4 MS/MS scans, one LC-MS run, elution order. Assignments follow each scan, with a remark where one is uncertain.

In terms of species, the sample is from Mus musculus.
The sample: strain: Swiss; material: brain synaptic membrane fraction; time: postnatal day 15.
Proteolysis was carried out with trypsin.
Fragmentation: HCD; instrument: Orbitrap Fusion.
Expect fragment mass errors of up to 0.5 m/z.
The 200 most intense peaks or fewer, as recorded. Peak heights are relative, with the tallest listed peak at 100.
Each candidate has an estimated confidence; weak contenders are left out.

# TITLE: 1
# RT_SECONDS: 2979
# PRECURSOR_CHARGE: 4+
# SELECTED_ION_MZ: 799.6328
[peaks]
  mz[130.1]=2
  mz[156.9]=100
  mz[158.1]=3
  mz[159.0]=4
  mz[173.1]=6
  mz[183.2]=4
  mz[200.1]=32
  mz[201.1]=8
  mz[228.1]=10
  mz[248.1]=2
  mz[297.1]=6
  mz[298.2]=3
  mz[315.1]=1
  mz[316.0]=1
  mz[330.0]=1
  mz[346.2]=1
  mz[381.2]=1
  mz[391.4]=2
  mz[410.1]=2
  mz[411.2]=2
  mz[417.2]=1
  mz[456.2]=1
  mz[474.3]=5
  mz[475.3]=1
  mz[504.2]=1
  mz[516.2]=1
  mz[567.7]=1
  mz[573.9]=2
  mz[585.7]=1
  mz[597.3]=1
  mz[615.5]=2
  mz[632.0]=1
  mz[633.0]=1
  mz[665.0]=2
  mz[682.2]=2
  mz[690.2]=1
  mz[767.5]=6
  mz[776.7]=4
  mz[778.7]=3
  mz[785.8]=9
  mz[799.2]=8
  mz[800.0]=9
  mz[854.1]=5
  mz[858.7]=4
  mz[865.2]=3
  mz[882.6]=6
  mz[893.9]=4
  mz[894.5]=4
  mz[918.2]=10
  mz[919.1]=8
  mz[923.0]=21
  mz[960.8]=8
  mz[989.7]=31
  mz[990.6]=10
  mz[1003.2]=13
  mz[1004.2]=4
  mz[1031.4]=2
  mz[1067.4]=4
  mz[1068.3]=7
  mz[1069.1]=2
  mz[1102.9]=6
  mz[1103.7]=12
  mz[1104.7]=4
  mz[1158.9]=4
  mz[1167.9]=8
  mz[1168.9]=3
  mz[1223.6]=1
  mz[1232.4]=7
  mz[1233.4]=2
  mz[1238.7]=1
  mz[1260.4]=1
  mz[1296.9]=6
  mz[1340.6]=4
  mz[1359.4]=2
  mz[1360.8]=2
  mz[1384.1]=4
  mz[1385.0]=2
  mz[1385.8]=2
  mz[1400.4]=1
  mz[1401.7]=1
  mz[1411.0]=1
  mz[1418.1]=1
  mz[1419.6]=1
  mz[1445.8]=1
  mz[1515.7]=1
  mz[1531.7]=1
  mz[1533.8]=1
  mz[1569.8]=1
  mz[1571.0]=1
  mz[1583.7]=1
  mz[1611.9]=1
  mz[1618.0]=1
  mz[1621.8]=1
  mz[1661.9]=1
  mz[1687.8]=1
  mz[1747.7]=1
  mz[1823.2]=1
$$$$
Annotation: 474.3 y4, 785.8 y14²⁺, 854.1 y15²⁺, 882.6 y16²⁺, 918.2 y17²⁺, 1003.2 y19²⁺, 1067.4 y20²⁺, 1167.9 y22²⁺, 1232.4 y23²⁺, 1296.9 y24²⁺, 1340.6 y25²⁺, 893.9 y25³⁺, 923.0 y26³⁺, 960.8 y27³⁺, 228.1 b2, 130.1 y1-NH3, 1031.4 y9-H2O, 297.1 b3-H2O, 200.1 a2, 475.3 y4 13C
Candidates, best first:
1. NISLSSEEEAEGLAGHPRVAPQQCSEPETK at M+2, probability 98%
Taxon: Mus musculus

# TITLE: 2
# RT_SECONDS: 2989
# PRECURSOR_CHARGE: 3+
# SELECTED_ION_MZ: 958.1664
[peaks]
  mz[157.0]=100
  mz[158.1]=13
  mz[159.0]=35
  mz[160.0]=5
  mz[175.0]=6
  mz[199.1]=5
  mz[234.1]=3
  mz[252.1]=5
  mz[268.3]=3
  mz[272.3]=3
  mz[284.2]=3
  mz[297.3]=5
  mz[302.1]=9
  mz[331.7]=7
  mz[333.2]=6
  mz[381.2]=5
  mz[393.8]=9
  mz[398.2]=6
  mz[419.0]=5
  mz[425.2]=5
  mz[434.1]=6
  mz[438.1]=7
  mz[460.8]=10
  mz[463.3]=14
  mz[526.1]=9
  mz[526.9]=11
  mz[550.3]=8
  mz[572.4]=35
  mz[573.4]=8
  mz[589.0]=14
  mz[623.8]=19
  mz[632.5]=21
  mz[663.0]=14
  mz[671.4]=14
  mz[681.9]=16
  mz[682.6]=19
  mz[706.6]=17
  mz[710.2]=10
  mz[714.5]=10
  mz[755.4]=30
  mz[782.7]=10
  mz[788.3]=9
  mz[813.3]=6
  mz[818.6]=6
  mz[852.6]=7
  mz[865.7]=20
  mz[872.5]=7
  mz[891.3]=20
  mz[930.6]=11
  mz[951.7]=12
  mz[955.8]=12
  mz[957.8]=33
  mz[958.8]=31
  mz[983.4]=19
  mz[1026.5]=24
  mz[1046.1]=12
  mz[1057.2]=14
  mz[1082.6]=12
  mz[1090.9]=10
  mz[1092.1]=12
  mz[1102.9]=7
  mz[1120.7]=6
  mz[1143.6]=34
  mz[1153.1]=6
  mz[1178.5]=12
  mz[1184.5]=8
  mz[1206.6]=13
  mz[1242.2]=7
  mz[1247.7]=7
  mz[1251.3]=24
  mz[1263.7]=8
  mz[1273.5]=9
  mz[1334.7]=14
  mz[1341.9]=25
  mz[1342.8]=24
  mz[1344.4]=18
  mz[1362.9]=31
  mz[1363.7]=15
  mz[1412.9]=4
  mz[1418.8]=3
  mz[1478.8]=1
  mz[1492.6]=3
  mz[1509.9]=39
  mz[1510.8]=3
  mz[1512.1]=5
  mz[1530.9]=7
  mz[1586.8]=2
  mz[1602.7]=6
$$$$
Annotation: 463.3 y4, 1143.6 y11, 572.4 y11²⁺, 1341.9 y13, 1412.9 y14, 1509.9 y15, 755.4 y15²⁺, 1153.1 y23²⁺, 1344.4 y27²⁺, 951.7 b9, 1263.7 b13, 632.5 b13²⁺, 1362.9 b14, 681.9 b14²⁺, 1530.9 b16, 157.0 a2, 1342.8 y13 13C, 1363.7 b14 13C, 1510.8 y15 13C
Candidates, best first:
1. SPPVSVNRNSGPAVPAPTPEGVQAVNTTK at M+1, probability 80%
2. anything else, probability 20%

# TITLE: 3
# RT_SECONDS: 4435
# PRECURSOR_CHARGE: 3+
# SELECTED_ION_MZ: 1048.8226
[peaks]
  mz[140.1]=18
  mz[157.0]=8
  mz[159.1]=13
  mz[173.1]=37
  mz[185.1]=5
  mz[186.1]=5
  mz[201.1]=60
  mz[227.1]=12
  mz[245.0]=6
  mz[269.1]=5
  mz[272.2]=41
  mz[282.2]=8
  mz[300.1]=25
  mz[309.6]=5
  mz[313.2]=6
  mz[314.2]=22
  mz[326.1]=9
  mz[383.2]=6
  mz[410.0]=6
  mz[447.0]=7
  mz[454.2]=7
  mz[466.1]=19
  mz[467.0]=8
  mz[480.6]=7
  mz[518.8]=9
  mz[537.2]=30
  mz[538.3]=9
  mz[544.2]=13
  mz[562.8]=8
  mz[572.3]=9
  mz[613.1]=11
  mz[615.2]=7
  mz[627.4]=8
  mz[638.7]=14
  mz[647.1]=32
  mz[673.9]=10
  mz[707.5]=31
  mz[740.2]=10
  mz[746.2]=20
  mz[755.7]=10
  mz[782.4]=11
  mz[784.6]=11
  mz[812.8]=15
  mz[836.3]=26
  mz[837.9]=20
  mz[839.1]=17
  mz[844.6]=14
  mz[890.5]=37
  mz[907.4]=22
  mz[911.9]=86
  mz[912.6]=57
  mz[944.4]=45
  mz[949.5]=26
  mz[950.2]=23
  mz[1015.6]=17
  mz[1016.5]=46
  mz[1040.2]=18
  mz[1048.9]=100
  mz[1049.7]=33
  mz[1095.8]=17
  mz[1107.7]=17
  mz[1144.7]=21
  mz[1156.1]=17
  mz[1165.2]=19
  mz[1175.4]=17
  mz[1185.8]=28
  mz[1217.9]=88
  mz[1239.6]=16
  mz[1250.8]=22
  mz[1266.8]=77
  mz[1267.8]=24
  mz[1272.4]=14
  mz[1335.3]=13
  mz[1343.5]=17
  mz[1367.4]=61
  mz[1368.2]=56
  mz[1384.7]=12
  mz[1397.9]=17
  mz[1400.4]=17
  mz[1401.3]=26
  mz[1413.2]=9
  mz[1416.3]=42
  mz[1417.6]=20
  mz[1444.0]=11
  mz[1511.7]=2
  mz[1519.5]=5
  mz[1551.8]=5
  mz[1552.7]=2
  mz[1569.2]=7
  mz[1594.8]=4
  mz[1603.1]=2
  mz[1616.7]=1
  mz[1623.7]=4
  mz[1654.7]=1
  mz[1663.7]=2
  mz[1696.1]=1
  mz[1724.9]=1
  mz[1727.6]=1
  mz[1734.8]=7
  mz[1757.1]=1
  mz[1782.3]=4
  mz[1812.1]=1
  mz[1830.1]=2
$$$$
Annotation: 272.2 y2, 466.1 y4, 537.2 y5, 269.1 y5²⁺, 707.5 y7, 907.4 y9, 454.2 y9²⁺, 518.8 y10²⁺, 1144.7 y21²⁺, 1217.9 y22²⁺, 1266.8 y23²⁺, 1416.3 y26²⁺, 944.4 y26³⁺, 201.1 b2, 314.2 b3, 157.0 y1-H2O, 782.4 y15-H3PO4²⁺, 173.1 a2, 383.2 a4, 1095.8 y21-H3PO4²⁺ or y20²⁺, 1367.4 y26-H3PO4²⁺ or y25²⁺, 1016.5 prec-H3PO4³⁺, 467.0 y4 13C, 538.3 y5 13C
Candidates, best first:
1. SLLPSDPM(+15.99)PSKNISLS(+79.97)SEEEAEGLAGHPR, probability 35%
2. SLLPSDPM(+15.99)PSKNISLSS(+79.97)EEEAEGLAGHPR, probability 35%
3. SLLPSDPM(+15.99)PSKNIS(+79.97)LSSEEEAEGLAGHPR, probability 15%
4. SLLPSDPM(+15.99)PS(+79.97)KNISLSSEEEAEGLAGHPR, probability 5%
Taxon: Mus musculus

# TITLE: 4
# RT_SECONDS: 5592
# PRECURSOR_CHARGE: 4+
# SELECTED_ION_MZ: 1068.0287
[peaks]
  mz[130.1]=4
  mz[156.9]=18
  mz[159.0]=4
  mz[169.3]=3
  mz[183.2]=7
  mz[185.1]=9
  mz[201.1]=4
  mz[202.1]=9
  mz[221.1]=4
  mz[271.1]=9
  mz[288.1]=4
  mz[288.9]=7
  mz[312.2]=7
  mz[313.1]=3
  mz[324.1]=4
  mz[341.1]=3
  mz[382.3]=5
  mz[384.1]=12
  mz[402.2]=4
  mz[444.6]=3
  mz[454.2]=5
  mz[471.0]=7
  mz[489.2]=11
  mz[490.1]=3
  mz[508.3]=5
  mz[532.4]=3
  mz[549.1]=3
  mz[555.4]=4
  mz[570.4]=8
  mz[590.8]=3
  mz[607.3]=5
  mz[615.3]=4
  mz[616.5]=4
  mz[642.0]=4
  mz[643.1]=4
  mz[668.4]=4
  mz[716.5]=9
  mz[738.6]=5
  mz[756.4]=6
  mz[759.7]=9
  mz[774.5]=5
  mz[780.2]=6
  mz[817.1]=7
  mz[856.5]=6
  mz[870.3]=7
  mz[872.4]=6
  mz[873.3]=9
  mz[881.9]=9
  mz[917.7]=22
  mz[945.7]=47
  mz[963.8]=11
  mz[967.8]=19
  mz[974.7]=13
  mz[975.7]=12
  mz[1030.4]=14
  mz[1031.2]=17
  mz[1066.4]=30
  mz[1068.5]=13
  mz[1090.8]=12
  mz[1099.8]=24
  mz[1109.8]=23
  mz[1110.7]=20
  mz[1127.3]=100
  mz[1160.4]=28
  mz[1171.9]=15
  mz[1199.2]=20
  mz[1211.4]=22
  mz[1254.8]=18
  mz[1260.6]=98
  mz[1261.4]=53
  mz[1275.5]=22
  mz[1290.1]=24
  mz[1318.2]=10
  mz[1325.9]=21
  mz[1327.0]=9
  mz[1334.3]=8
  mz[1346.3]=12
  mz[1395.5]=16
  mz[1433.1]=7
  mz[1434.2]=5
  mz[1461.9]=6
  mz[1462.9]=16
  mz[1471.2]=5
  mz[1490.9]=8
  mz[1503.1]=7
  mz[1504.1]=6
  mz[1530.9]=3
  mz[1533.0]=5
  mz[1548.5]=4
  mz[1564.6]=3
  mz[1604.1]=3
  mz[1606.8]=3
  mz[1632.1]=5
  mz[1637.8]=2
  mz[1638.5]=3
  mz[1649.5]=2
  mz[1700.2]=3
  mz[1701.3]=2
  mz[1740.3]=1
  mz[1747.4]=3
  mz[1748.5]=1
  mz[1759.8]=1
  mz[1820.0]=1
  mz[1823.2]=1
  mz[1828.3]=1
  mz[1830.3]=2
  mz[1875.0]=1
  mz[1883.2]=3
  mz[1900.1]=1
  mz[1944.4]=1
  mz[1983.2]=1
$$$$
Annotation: 532.4 y8²⁺, 1031.2 y17²⁺, 1211.4 y21²⁺, 1275.5 y22²⁺, 1462.9 y26²⁺, 1099.8 y30³⁺, 1171.9 y32³⁺, 1260.6 y35³⁺, 202.1 b2, 288.9 b3, 402.2 b4, 489.2 b5, 756.4 b8, 870.3 b9, 1346.3 b28²⁺, 1254.8 y35-H2O³⁺, 185.1 b2-NH3, 271.1 b3-H2O, 384.1 b4-H2O, 974.7 y16²⁺ or b20²⁺, 490.1 b5 13C
Candidates, best first:
1. NSSLSPGLNTSNGDGSETETTSAILASVKEQELQ(+0.98)FERLTR at M+1, probability 50%
2. NSSLSPGLNTSNGDGSETETTSAILASVKEQELQFERLTR at M+2, probability 15%
3. NSSLSPGLNTSNGDGSETETTSAILASVKEQ(+0.98)ELQFERLTR at M+1, probability 15%
4. NSSLSPGLNTSN(+0.98)GDGSETETTSAILASVKEQELQFERLTR at M+1, probability 10%
Taxon: Mus musculus